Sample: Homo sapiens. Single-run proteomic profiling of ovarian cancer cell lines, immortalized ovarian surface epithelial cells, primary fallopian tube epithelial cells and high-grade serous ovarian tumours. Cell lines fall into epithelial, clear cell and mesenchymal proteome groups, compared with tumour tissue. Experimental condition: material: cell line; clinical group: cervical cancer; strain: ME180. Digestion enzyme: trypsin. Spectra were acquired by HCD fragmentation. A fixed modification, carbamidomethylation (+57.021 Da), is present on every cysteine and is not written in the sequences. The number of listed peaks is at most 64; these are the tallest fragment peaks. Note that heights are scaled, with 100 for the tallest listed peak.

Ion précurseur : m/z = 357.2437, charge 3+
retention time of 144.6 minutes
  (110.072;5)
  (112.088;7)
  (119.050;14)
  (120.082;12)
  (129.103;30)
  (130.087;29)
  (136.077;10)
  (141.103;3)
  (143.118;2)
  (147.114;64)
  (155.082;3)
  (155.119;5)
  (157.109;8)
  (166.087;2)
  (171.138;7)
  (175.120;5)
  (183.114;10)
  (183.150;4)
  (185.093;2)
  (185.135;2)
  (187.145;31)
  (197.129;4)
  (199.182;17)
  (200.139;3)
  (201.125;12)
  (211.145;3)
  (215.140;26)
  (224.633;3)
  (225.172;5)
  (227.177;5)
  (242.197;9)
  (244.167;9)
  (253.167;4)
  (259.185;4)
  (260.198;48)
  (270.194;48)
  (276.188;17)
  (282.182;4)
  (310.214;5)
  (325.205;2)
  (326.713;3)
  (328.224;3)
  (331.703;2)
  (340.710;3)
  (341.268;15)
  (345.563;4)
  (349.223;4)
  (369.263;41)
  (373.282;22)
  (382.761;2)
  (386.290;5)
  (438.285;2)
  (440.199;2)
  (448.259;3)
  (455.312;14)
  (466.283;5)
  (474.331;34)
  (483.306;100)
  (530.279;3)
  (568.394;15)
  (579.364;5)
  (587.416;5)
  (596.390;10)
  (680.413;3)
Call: RLVNITIIK
Posterior probability: 99%
Mods: none
Elemental formula: C49H92N14O12
Monoisotopic mass: 1068.7019 Da
Precursor error: +6.9 ppm
Cleavages seen: 7 of 8
Protein's organism: Homo sapiens
Residues the ladder does not order: R1-L2
Ion assignments: imm R-NH3 at 112.088, y1-H2O at 129.103, y1-NH3 at 130.087, y1 at 147.114, b3 2+ at 185.135, y3 2+ at 187.145, internal IT-H2O at 197.129, internal II-CO at 199.182, internal IT at 215.140, internal II at 227.177, a2 at 242.197, b2-NH3 at 253.167, y2 at 260.198, b2 at 270.194, internal ITI-H2O at 310.214, internal ITI at 328.224, b6-NH3 2+ at 340.710, a3 at 341.268, b6 2+ at 349.223, b3 at 369.263, y3 at 373.282, a4 at 455.312, b4-NH3 at 466.283, y4 at 474.331, b4 at 483.306, a5 at 568.394, b5-NH3 at 579.364, y5 at 587.416, b5 at 596.390, b6-NH3 at 680.413